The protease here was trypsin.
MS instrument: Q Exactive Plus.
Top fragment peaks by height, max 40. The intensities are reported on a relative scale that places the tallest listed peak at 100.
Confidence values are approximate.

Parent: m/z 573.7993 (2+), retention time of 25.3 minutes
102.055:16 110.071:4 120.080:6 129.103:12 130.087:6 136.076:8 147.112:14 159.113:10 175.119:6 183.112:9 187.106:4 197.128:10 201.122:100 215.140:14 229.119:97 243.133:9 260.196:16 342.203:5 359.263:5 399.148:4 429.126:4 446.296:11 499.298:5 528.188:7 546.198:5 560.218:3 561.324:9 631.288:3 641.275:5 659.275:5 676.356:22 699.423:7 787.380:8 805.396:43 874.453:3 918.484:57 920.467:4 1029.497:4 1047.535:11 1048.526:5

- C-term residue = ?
  Lysine [K].

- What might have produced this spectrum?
  VEIEDDSVLK
Probability correct: 99%

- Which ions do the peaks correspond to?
  - 102.06: imm(E)
- 129.10: y1-H2O
- 130.09: y1-NH3
- 147.11: y1
- 159.11: int(SV-CO)
- 187.11: int(SV)
- 201.12: a2
- 215.14: int(EI-CO)
- 229.12: b2
- 243.13: int(EI)
- 260.20: y2
- 342.20: b3
- 359.26: y3
- 446.30: y4
- 561.32: y5
- 676.36: y6
- 787.38: y7-H2O
- 805.40: y7
- 918.48: y8
- 1029.50: y9-H2O
- 1047.54: y9

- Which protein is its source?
  17.8 kDa class I heat shock protein (HSP17.8, Q9LNW0), residues 75 to 84 (not unique: other genes encoding it, 3).

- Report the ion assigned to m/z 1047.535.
  The ion y9 accounts for m/z 1047.535: the last 9 residues (EIEDDSVLK), charge 1+.